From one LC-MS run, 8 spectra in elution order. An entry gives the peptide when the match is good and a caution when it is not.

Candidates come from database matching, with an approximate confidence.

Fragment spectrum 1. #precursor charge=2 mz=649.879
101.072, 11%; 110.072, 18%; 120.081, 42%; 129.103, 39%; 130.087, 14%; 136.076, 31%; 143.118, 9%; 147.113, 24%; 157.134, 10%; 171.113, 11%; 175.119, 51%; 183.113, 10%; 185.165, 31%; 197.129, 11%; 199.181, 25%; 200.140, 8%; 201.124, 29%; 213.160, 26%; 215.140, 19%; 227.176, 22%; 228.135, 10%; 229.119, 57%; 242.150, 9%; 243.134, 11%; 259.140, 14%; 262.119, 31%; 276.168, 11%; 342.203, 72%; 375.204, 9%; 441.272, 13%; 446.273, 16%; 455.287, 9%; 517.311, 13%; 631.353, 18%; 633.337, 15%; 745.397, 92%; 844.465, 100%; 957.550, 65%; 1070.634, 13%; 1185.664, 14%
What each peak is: 844.465 [y8] | 745.397 [y7] | 342.203 [b3] | 957.550 [y9] | 229.119 [b2] | 175.119 [y1] | 185.165 [int. LV-CO] | 201.124 [a2] | 213.160 [int. LV] | 199.181 [int. LL-CO] | 227.176 [int. LL] | 215.140 [int. IT] | 631.353 [y6] | 446.273 [y4] | 1185.664 [y11] | 259.140 [y2-NH3] | 1070.634 [y10] | 441.272 [int. DLLV] | 517.311 [y5] | 171.113 [int. GI] | 276.168 [y2] | 197.129 [int. IT-H2O] | 143.118 [int. GI-CO] | 242.150 [int. AGI] | 455.287 [b4]
Peptide: IDLLVNNAGITR
Chance of being right: 75%
Next best: none found

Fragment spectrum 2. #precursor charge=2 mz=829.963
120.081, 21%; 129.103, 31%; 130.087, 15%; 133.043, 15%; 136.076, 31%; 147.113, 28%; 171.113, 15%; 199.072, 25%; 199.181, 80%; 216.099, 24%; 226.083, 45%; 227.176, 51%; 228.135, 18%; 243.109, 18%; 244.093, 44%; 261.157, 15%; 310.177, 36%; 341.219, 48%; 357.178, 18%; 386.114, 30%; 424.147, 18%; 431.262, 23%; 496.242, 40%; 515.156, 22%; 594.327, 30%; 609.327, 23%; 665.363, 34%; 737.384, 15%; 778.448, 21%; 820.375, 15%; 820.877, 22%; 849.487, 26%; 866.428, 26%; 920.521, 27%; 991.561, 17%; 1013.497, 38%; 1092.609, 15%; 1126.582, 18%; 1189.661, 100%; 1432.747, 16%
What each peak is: 1189.661 [y12] | 199.181 [a2] | 227.176 [b2] | 341.219 [b3] | 226.083 [int. NE-H2O] | 244.093 [int. NE] | 665.363 [y6] | 129.103 [y1-H2O] | 136.076 [Imm-Y] | 594.327 [y5] | 147.113 [y1] | 920.521 [y9] | 849.487 [y8] | 216.099 [int. NE-CO] | 431.262 [y4] | 778.448 [y7] | 228.135 [int. IN] | 357.178 [int. INE] | 991.561 [y10] | 1432.747 [y14] | 1092.609 [y11] | 261.157 [y2] | 130.087 [y1-NH3] | 171.113 [int. GL]
Peptide: IINEPTAAALAYGLNK
Chance of being right: 75%
Next best: none found

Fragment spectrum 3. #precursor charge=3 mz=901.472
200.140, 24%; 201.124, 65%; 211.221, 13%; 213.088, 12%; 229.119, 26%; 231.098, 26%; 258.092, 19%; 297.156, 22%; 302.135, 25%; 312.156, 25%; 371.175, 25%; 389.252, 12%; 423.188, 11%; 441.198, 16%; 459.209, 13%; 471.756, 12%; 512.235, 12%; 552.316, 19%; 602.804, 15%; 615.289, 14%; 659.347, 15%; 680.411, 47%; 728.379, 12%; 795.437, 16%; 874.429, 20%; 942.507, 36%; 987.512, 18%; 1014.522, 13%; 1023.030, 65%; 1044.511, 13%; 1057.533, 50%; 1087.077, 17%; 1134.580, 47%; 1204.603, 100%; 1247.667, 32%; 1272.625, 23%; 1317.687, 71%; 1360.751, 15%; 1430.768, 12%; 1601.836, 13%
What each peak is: no ion series assigned
Peptide: unidentified

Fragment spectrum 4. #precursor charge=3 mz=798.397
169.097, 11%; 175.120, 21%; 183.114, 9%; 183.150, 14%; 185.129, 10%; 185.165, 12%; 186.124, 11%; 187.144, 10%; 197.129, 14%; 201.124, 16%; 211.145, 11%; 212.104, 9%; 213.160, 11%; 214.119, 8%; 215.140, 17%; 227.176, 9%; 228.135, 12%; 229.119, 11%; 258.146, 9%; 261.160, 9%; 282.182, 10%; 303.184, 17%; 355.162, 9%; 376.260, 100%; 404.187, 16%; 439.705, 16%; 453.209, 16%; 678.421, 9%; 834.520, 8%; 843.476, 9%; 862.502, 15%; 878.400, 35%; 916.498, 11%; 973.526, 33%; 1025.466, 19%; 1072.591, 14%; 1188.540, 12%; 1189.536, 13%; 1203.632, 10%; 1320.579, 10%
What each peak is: 878.400 [b8] | 973.526 [y9] | 1025.466 [b9] | 453.209 [b4] | 404.187 [b7++] | 439.705 [b8++] | 1072.591 [y10] | 1189.536 [b10 isotope] | 1188.540 [b10] | 228.135 [int. GGI] | 916.498 [y8] | 1203.632 [y11] | 258.146 [y2-H2O] | 355.162 [int. PEQ] | 214.119 [int. VGG]
Peptide: HDSLPEQAFYMVGGIEEVIEK as its M+2 isotope
Chance of being right: 90%
Next best: none found

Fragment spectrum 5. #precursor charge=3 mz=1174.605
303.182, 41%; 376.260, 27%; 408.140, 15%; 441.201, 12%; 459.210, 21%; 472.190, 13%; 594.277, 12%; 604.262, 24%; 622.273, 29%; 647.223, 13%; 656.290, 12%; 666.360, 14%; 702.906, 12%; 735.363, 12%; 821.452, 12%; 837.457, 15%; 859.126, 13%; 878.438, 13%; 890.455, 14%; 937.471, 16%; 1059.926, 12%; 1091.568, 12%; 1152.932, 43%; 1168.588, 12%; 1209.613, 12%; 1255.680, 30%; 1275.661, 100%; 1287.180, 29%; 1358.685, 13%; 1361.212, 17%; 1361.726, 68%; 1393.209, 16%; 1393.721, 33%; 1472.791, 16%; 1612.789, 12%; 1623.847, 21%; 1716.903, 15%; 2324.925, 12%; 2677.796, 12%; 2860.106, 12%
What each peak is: 1275.661 [y11] | 1393.721 [y24++ isotope] | 622.273 [b5] | 604.262 [b5-H2O] | 459.210 [b4] | 1393.209 [y24++] | 408.140 [int. DEY] | 890.455 [y15++] | 666.360 [int. PVRPTD] | 594.277 [a5] | 441.201 [b4-H2O] | 821.452 [y7] | 1612.789 [b14] | 735.363 [b6]
Peptide: TLDEYIPDPVRPTDQPFLM[Oxidation]PIEDIFSIEGR as its M+2 isotope
Chance of being right: 90%
Next best: none found

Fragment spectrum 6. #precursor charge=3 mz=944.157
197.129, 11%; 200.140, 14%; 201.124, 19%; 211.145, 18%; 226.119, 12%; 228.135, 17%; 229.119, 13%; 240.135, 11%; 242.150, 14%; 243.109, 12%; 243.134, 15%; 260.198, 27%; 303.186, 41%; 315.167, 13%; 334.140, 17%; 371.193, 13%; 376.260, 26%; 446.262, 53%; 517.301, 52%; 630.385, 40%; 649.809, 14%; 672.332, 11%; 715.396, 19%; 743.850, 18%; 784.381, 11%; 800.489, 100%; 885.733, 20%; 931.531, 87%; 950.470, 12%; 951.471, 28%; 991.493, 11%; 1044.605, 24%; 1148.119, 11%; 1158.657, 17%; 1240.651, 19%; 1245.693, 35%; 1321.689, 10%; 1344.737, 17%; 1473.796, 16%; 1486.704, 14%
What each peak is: 800.489 [y8] | 446.262 [y4] | 517.301 [y5] | 630.385 [y6] | 1245.693 [y12] | 260.198 [y2] | 201.124 [int. SI] | 743.850 [b13++] | 228.135 [int. NL] | 334.140 [b3-H2O] | 1473.796 [y14] | 243.134 [int. IE] | 1486.704 [b13] | 242.150 [int. QL] | 200.140 [int. NL-CO] | 371.193 [int. IAGE] | 229.119 [int. EV] | 243.109 [int. QN] | 784.381 [b14-H2O++] | 1321.689 [y24++]
Peptide: TSYGQNQLQHSIEVANLM[Oxidation]GIIAGELK
Chance of being right: 80%
Next best: TSYGQNQLQH[Oxidation]SIEVANLMGIIAGELK (prob. 10%)

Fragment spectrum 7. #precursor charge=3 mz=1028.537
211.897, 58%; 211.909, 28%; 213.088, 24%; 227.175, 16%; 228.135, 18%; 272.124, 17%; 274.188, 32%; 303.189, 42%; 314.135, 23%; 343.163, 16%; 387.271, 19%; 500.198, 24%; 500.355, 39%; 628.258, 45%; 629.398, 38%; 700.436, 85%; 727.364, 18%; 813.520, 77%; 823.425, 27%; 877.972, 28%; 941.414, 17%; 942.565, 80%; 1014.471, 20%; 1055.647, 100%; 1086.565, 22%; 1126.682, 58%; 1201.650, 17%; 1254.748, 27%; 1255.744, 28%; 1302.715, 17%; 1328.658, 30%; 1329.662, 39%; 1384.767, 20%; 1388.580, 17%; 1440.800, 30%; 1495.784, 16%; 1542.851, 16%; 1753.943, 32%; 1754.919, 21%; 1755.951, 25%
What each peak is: 1055.647 [y9] | 700.436 [y6] | 942.565 [y8] | 813.520 [y7] | 1126.682 [y10] | 628.258 [int. PDTGEQ] | 1329.662 [b12 isotope] | 500.355 [y4] | 629.398 [y5] | 274.188 [y2] | 1753.943 [y16] | 1440.800 [y13] | 1328.658 [b12] | 1255.744 [y11 isotope] | 1254.748 [y11] | 823.425 [b8-NH3] | 500.198 [int. PDTGE] | 213.088 [int. PD] | 314.135 [int. PDT] | 387.271 [y3] | 727.364 [b7] | 228.135 [int. NL] | 272.124 [int. GVD] | 343.163 [int. LN[Deamidated]N] | 227.175 [int. LL]
Peptide: LGVDLN[Deamidated]NLM[Oxidation]VNQPDTGEQALEIAELLVR as its M+2 isotope
Chance of being right: 55%
Next best: LGVDLNN[Deamidated]LM[Oxidation]VNQPDTGEQALEIAELLVR as its M+2 isotope (prob. 35%)

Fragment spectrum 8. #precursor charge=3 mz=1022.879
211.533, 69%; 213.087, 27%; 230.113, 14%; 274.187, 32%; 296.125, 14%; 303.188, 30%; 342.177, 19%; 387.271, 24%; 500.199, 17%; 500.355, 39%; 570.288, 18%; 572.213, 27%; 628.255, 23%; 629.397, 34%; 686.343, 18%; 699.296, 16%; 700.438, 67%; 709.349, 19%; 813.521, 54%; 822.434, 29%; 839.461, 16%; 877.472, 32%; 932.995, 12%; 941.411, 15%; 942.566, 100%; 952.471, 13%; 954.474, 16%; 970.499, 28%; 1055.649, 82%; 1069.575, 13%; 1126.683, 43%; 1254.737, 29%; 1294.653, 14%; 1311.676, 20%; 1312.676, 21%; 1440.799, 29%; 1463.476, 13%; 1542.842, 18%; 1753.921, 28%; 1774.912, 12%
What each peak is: 942.566 [y8] | 1055.649 [y9] | 700.438 [y6] | 813.521 [y7] | 1126.683 [y10] | 500.355 [y4] | 629.397 [y5] | 274.187 [y2] | 877.472 [y16++] | 1254.737 [y11] | 1440.799 [y13] | 822.434 [b8-NH3] | 1753.921 [y16] | 970.499 [b9] | 213.087 [int. PD] | 387.271 [y3] | 628.255 [int. PDTGEQ] | 1312.676 [b12 isotope] | 1311.676 [b12] | 709.349 [b7-NH3] | 342.177 [int. LNN] | 500.199 [int. PDTGE] | 839.461 [b8] | 1294.653 [b12-NH3] | 1069.575 [b10] | 932.995 [y17-NH3++]
Peptide: LGVDLNNLMVNQPDTGEQALEIAELLVR as its M+2 isotope
Chance of being right: 99%
Next best: none found

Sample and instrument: The study asks how complete ammonia oxidizers (comammox Nitrospira), ammonia-oxidizing bacteria and archaea contribute to nitrification in oligotrophic carbonate-rock groundwater with different ammonium and oxygen levels. Metaproteomics of filtered groundwater biomass from four wells (oxic and oxygen-deficient aquifers) was used to confirm in situ expression of nitrification proteins, alongside qPCR, amplicon, metagenomic and 15N-incubation data. Experimental condition: material: groundwater filter biomass (0.2 µm); setting: karstic carbonate rock aquifer groundwater; extract: phenol-chloroform protein extract, in-gel tryptic digest. Digested with trypsin. These are HCD spectra acquired on Q Exactive HF.